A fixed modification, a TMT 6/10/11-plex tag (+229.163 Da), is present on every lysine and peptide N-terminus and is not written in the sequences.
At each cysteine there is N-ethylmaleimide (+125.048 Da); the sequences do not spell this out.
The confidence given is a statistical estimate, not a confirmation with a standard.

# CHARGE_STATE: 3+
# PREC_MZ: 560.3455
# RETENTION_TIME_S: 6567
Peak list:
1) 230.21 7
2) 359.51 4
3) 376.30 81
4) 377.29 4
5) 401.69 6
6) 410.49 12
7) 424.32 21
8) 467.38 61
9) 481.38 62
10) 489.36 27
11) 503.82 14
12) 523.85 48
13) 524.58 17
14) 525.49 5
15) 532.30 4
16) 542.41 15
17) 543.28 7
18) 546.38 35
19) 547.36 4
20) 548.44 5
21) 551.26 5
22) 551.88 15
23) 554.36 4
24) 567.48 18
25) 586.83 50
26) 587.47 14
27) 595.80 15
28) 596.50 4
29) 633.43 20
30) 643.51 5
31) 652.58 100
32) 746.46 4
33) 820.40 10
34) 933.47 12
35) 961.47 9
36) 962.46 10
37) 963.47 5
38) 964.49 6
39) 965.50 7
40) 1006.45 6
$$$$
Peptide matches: {"DFGASLLLSGLK": "99%"}
Modifications: only the fixed ones
Molecular formula: C72[13C]8H133N15[15N]2O21
Monoisotopic mass: 1678.0071 Da
Precursor error: +4.5 ppm
Share of listed intensity explained: 68%
Bonds covered: 6 of 11
Taxon: Mus musculus
Residues the ladder does not order: D1-L6
Identified fragments:
- y1 +K, 376.30
- y2 +L, 489.36
- y3 +G, 546.38
- y4 +S, 633.43
- y5 +L, 746.46
- b6, 820.40
- b6(2+), 410.49
- b7 +L, 933.47
- b7(2+), 467.38
- b8(2+) +L, 523.85
- b9(2+) +S, 567.48
- b10(2+) +G, 595.80
- b11(2+) +L, 652.58
- b6-18(2+), 401.69
- b10-18(2+), 586.83
- b11-18(2+), 643.51
- precursor-18(3+), 554.36
- y1 13C, 377.29
- y3 13C, 547.36

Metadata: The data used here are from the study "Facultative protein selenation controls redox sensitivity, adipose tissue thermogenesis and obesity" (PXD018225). Biological source: Mus musculus. The proteins had been digested by trypsin. Data were collected with CID fragmentation on LTQ Orbitrap Velos. Fragments were measured at unit resolution, so match them within 0.5 m/z.